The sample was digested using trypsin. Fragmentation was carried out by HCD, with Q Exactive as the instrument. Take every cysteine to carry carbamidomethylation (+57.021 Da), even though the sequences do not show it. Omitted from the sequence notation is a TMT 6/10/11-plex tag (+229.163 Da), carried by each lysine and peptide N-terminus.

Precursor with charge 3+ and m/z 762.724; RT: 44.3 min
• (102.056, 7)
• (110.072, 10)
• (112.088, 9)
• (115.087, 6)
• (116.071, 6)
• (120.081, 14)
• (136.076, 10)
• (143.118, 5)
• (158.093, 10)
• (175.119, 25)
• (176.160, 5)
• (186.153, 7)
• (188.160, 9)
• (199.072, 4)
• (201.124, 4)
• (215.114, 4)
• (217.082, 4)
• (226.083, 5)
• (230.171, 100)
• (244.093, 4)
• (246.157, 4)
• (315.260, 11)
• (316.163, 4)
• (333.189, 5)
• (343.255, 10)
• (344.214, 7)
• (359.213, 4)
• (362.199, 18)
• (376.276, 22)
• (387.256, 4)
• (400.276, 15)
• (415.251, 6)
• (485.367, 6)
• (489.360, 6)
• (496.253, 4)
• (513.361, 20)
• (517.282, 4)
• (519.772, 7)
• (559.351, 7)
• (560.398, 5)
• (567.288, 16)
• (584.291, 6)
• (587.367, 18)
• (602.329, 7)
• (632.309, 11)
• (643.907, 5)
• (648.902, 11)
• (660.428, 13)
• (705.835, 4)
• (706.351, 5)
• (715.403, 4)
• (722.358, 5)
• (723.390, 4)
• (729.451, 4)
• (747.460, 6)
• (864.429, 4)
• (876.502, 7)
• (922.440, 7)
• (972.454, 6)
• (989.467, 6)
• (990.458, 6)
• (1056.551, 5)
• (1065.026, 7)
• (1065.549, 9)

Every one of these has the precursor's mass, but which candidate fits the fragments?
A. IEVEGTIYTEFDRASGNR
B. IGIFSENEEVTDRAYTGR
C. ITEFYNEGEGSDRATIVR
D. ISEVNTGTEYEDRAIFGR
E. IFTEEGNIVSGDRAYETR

Best fit: B
b and y ions that find a matching peak: 4 for A, 16 for B, 4 for C, 4 for D and 3 for E.

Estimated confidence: 99%
Peak assignments: E immonium 102.056; R-NH3 immonium 112.088; F immonium 120.081; Y immonium 136.076; y1-NH3 158.093; y1 175.119; internal-SE-H2O 199.072; internal-VT 201.124; y2-NH3 215.114; internal-SE 217.082; internal-EN-H2O 226.083; tag ion 230.171; internal-EN 244.093; a1 315.260; y3-NH3 316.163; y3 333.189; b1 343.255; y6^2 362.199; b2 400.276; a3 485.367; y4 496.253; b3 513.361; y9^2 519.772; y5 567.288; y10^2 584.291; b4 660.428; y12^2 705.835; y6 723.390; b5-H2O 729.451; b5 747.460; b6 876.502; y8-NH3 922.440; y17^2 972.454
Further peaks fit a co-eluting peptide: GTEDELDKYSEALK/3 at m/z 762.42, with y1 376.276; y2 489.360; b3 517.282; y3 560.398; b4 632.309; b7 989.467